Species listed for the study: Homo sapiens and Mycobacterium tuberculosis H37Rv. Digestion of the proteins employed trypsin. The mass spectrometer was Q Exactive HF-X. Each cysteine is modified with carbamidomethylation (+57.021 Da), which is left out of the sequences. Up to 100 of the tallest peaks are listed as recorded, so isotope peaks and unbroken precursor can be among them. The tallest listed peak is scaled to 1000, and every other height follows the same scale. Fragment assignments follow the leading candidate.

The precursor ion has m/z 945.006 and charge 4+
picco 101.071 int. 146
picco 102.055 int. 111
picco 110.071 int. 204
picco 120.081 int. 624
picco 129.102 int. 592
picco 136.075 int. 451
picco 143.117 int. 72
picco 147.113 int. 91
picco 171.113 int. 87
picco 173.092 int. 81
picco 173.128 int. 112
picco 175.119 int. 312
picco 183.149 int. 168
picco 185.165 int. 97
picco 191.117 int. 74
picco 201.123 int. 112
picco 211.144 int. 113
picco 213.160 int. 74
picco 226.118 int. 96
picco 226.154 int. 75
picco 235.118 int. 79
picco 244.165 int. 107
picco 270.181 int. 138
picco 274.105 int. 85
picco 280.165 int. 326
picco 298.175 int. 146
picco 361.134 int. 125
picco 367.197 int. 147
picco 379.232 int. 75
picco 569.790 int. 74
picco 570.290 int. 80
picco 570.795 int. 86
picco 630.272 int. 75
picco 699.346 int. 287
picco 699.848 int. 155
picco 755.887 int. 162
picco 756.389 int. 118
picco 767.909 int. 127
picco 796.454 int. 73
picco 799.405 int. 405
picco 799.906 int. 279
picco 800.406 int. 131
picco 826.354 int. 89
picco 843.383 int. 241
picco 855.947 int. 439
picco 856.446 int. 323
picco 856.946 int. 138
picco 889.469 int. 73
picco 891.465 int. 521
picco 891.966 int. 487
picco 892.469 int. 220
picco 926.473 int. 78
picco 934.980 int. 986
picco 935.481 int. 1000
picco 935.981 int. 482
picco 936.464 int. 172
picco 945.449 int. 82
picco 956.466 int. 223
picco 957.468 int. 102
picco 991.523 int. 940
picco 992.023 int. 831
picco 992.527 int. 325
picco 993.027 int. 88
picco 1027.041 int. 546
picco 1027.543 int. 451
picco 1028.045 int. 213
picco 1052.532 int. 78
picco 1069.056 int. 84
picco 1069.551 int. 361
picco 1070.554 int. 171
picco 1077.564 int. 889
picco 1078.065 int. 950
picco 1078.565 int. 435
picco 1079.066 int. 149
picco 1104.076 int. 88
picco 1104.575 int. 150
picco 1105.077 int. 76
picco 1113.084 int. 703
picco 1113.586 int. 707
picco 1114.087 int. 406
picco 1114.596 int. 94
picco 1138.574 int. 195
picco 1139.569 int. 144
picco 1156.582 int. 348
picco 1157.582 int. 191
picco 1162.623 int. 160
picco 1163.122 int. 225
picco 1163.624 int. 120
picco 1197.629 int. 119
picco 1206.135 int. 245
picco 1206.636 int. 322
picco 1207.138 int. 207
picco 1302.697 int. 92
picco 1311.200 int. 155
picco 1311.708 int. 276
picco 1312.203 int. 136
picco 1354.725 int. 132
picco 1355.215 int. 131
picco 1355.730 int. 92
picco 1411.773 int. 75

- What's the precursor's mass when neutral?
  3775.995 Da, where the mass equals 4 times (m/z − 1.00728).

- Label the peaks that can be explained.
  175.119	y1 +R
570.795	y9(2+)
699.346	y12(2+) +GAE
755.887	y13(2+) +L
799.405	y14(2+) +S
855.947	y15(2+) +L
891.465	y16(2+) +A
934.980	y17(2+) +S
991.523	y18(2+) +L
1027.041	y19(2+) +A
1077.564	y20(2+) +T
1113.084	y21(2+) +A
1162.623	y22(2+) +V
1206.135	y23(2+) +S
1311.200	y25(2+) +PL
1354.725	y26(2+) +S
274.105	b3 +SGE
361.134	b4 +S
630.272	b7 +PTA
843.383	b9 +NV
956.466	b10 +L
1069.551	b11 +L
1156.582	b12 +S
926.473	y17-NH3(2+)
1069.056	y20-NH3(2+)
1104.076	y21-H2O(2+)
1104.575	y21-NH3(2+)
1197.629	y23-NH3(2+)
826.354	b9-NH3
1052.532	b11-NH3
1138.574	b12-H2O
143.117	int VA-CO
171.113	int VA
173.092	int TA
173.128	int LS-CO
183.149	int PL-CO
185.165	int VL-CO
201.123	int LS
211.144	int PL
213.160	int VL
280.165	int LSP-H2O
298.175	int LSP
101.071	imm. Q
102.055	imm. E
110.071	imm. H
699.848	y12(2+) M+1
756.389	y13(2+) M+1
799.906	y14(2+) M+1
800.406	y14(2+) M+2
856.446	y15(2+) M+1
856.946	y15(2+) M+2
891.966	y16(2+) M+1
892.469	y16(2+) M+2
935.481	y17(2+) M+1
935.981	y17(2+) M+2
957.468	b10 M+1
992.023	y18(2+) M+1
992.527	y18(2+) M+2
993.027	y18(2+) M+3
1027.543	y19(2+) M+1
1028.045	y19(2+) M+2
1070.554	b11 M+1
1078.065	y20(2+) M+1
1078.565	y20(2+) M+2
1079.066	y20(2+) M+3
1105.077	y21-NH3(2+) M+1
1113.586	y21(2+) M+1
1114.087	y21(2+) M+2
1114.596	y21(2+) M+3
1139.569	b12-H2O M+1
1157.582	b12 M+1
1163.122	y22(2+) M+1
1163.624	y22(2+) M+2
1206.636	y23(2+) M+1
1207.138	y23(2+) M+2
1311.708	y25(2+) M+1
1312.203	y25(2+) M+2
1355.215	y26(2+) M+1

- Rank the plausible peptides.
  SGESPTANVLLSPLSVATALSALSLGAEQRTESNIHR - confident

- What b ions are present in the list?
  b3, b4, b7, b9, b10, b11 and b12.

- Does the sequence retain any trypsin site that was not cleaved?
  1 in total, after R30.

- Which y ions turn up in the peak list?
  y1, y9, y12, y13, y14, y15, y16, y17, y18, y19, y20, y21, y22, y23, y25 and y26.

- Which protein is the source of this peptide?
  Pigment epithelium-derived factor (SERPINF1, Q95121, Bos taurus), residues 68 to 104.